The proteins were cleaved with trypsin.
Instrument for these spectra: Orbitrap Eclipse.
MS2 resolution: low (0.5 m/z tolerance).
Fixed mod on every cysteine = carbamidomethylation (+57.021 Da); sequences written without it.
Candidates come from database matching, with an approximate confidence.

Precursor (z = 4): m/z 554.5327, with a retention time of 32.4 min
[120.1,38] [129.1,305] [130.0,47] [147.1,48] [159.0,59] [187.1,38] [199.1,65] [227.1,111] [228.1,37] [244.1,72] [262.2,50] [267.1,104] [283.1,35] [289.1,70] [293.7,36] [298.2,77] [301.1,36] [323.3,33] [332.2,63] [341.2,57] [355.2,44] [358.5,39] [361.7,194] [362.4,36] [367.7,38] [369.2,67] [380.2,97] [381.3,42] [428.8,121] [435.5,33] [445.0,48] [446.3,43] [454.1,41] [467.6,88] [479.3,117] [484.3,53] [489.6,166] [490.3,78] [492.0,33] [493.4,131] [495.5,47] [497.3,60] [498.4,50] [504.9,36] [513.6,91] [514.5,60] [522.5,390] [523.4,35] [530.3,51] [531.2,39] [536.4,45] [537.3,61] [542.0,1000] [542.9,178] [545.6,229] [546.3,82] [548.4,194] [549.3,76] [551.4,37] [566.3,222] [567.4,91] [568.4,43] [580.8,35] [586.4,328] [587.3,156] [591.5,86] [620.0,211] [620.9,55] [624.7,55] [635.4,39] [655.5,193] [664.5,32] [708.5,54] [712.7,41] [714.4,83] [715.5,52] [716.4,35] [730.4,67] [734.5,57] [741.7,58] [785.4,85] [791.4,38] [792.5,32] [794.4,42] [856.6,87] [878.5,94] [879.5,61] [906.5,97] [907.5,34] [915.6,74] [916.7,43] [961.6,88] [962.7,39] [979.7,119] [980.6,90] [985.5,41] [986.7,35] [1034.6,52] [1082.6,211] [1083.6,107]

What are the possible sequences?
EHLVSPAGDAGVPEAAKPAENR (confidence 0.99)

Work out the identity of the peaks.
* 267.1 = b2+
* 289.1 = y2+
* 380.2 = b3+
* 428.8 = y8++
* 479.3 = b4+
* 493.4 = y9++
* 542.0 = y10++
* 548.4 = b5-H2O+
* 549.3 = b5-H2O+ iso1
* 566.3 = b5+
* 586.4 = y5+
* 587.3 = y5+ iso1
* 591.5 = y11++
* 620.0 = y12++
* 655.5 = y13++
* 714.4 = y6+
* 734.5 = b7+
* 785.4 = y7+
* 791.4 = b8+
* 856.6 = y8+
* 906.5 = b9+
* 907.5 = b9+ iso1
* 985.5 = y9+
* 1082.6 = y10+
* 1083.6 = y10+ iso1

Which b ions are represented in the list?
b2, b3, b4, b5, b7, b8 and b9.

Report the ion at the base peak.
Ion: y10++. m/z: 542.0. Corresponds to the last 10 residues (PEAAKPAENR), charge 2+.

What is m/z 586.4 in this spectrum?
Assignment for m/z 586.4: y5+, i.e. the last 5 residues (PAENR), charge 1+.

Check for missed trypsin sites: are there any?
No missed sites.